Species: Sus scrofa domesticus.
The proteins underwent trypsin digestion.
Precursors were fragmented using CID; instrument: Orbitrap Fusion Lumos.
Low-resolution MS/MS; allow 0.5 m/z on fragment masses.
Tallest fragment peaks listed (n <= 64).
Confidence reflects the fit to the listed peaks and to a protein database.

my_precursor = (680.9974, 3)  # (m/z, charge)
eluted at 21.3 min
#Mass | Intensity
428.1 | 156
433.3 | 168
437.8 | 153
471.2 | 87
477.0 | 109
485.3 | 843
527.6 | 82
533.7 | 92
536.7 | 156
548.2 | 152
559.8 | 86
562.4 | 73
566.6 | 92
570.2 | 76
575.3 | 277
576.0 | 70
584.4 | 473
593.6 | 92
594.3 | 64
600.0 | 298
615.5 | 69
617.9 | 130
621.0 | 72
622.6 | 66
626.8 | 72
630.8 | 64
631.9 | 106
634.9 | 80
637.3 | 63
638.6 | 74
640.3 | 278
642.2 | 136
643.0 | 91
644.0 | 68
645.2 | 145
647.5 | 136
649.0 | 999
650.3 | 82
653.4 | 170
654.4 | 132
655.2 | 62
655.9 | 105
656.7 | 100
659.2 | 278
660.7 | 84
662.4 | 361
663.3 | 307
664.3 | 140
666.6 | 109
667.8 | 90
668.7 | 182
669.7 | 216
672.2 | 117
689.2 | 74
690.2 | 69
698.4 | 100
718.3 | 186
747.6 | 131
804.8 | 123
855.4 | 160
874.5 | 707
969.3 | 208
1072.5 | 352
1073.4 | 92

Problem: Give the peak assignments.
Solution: 433.3 [y(2)], 663.3 [y(4)], 874.5 [y(6)], 437.8 [y(6)++], 1072.5 [y(8)], 662.4 [y(10)++], 718.3 [b(5)], 855.4 [b(6)], 428.1 [b(6)++], 969.3 [b(7)], 485.3 [b(7)++], 533.7 [b(8)++], 584.4 [b(9)++], 747.6 [b(12)++], 804.8 [b(13)++], 664.3 [y(4) iso1], 1073.4 [y(8) iso1]

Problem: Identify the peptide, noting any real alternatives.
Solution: [TMT6plex]-AAC[Carbamidomethyl]ADHNPTPNDDGK[TMT6plex]
Probability correct: 99%

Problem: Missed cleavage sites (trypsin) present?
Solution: None.

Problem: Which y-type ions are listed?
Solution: y2, y4, y6, y8 and y10.